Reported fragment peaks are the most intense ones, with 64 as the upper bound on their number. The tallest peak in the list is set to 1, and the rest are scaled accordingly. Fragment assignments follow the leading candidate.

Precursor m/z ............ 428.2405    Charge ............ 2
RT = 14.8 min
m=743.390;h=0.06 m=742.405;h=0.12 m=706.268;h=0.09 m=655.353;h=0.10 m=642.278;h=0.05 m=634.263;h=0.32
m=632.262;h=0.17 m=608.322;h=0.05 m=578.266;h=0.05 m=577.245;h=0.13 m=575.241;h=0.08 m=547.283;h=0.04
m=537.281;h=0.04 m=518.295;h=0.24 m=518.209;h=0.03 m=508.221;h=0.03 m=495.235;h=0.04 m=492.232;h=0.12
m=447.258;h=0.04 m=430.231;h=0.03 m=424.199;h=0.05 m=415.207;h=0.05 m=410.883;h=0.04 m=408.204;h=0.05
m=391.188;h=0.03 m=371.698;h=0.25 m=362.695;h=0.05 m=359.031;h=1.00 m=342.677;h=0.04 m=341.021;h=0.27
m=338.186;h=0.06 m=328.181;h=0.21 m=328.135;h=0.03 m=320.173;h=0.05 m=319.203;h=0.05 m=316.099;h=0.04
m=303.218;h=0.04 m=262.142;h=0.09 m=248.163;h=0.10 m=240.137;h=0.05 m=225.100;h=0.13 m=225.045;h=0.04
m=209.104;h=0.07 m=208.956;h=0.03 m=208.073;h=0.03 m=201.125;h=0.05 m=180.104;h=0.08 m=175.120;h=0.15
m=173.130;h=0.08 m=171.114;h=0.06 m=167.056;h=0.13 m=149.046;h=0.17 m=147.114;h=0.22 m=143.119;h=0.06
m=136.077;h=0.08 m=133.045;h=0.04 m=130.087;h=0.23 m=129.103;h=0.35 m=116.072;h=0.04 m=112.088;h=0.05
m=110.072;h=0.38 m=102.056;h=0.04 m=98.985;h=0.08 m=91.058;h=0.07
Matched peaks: imm H (110.072), y1-H2O (129.103), y1-NH3 (130.087), y1 (147.114), a2 (173.130), b2 (201.125), y2 (248.163), y3 (319.203), b3-H2O (320.173), y6++ (328.181), b3 (338.186), y7-H2O++ (362.695), y7++ (371.698), internal-HAQA (408.204), internal-SHAQ (424.199), y4-NH3 (430.231), y4 (447.258), y5 (518.295), b5 (537.281), b6 (608.322), y6 (655.353)
Peptide candidates:
1. ISHAQATK | 99%
Chemical formula: C36H62N12O12; Theoretical neutral mass: 854.4610 Da; Share of listed intensity explained: 38%; Backbone bonds with an ion: 7 of 7; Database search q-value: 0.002; Termini: one end was not made by the enzyme; Residues whose order the peaks leave open: none

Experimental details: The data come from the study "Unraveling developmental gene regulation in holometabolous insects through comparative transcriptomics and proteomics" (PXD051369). Biological source: Bombyx mori. Experimental condition: material: whole animal; time: egg, freshly laid (white); stage: egg. The enzyme used for digestion was trypsin. Spectra were acquired by HCD fragmentation; the instrument was Orbitrap Exploris 480.